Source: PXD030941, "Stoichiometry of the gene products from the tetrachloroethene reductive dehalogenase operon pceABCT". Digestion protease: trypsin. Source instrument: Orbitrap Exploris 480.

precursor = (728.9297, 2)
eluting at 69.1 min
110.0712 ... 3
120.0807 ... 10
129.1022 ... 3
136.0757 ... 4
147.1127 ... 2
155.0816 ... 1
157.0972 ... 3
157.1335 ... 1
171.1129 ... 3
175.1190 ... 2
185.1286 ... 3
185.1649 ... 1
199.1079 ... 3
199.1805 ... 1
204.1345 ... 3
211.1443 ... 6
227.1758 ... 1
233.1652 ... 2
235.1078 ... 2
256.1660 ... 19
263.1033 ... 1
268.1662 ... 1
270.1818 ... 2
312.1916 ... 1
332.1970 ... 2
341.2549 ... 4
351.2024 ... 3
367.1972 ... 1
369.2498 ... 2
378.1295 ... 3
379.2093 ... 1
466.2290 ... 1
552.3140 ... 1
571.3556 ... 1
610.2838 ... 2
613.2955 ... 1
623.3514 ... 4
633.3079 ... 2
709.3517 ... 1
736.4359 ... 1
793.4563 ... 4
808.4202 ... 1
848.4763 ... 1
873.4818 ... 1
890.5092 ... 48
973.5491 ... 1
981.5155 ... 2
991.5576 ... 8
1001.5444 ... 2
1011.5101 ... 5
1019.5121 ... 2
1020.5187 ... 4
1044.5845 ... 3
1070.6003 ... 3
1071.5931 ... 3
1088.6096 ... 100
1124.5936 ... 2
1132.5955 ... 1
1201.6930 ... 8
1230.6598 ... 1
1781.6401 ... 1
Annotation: 175.12 (y1+) | 552.31 (y4+) | 623.35 (y5+) | 736.44 (y6+) | 793.46 (y7+) | 890.51 (y8+) | 991.56 (y9+) | 1088.61 (y10+) | 1201.69 (y11+) | 157.10 (b2+) | 256.17 (b3+) | 369.25 (b4+) | 873.48 (y8-NH3+) | 973.55 (y9-H2O+) | 1070.60 (y10-H2O+) | 1071.59 (y10-NH3+) | 129.10 (a2+) | 341.25 (a4+) | 155.08 (int. PG) | 157.13 (int. IA-CO) | 171.11 (int. GI) | 185.13 (int. IA) | 199.11 (int. PT) | 211.14 (int. LP) | 235.11 (int. AY) | 268.17 (int. PGI) | 270.18 (int. GVL) | 312.19 (int. LPT) | 136.08 (Imm-Y)
Peptide: VGVLPTPGIAYLTR
Confidence: 0.99
PTMs: none
Matched intensity: 78%
Backbone bonds with an ion: 10 of 13
Precursor neutral mass: 1455.845 Da
Order not fixed by the main ion series: V1-G2, Y11-T13